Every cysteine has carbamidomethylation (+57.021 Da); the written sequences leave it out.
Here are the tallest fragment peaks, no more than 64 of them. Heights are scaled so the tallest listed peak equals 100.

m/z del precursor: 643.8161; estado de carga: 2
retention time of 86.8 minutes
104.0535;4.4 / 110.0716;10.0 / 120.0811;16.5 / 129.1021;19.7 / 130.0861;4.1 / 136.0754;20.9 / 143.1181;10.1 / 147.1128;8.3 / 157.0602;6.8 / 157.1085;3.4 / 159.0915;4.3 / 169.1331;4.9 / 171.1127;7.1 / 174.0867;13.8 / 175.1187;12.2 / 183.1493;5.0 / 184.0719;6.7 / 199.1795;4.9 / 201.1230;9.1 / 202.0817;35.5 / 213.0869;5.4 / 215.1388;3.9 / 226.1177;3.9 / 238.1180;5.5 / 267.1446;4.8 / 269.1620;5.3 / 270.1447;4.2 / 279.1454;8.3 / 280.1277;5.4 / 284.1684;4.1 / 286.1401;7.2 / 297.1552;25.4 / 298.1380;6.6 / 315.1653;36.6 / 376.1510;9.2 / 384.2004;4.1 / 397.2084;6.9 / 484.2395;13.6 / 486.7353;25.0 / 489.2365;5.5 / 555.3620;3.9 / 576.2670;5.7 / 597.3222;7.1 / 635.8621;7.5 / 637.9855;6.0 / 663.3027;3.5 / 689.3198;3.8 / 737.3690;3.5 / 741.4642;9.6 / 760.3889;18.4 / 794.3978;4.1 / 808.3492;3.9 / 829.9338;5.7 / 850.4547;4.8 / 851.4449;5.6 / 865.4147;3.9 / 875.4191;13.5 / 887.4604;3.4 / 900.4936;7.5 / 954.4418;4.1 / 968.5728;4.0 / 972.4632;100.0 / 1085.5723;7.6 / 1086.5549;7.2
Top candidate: NSLPDYLSSYK (prob. 0.99)
Mods: none | Chemical formula: C58H87N13O20 | Calculated mass: 1285.6190 Da | Bonds covered: 8 of 10 | Order not shown by the fragments: N1-S2, S9-Y10
Fragment ions: 972.4632 = y8 | 315.1653 = b3 | 202.0817 = b2 | 297.1552 = b3-18 | 486.7353 = y8^2 | 136.0754 = Imm-Y | 129.1021 = y1-18 | 760.3889 = y6 | 174.0867 = a2 | 484.2395 = y4 | 875.4191 = y7 | 376.1510 = int PDY | 201.1230 = int SL | 147.1128 = y1 | 597.3222 = y5 | 397.2084 = y3 | 184.0719 = b2-18 | 298.1380 = b3-17 | 576.2670 = int PDYLS | 489.2365 = int LPDY | 213.0869 = int PD | 130.0861 = y1-17

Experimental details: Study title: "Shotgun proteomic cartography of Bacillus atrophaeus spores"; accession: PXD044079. Sample source (organism): Bacillus atrophaeus ATCC 9372. Recorded for this sample: strain: ATCC 9372; material: spores; extract: SDS-PAGE single band, trypsin digest. The proteins underwent trypsin digestion. Acquisition was done on Q Exactive HF.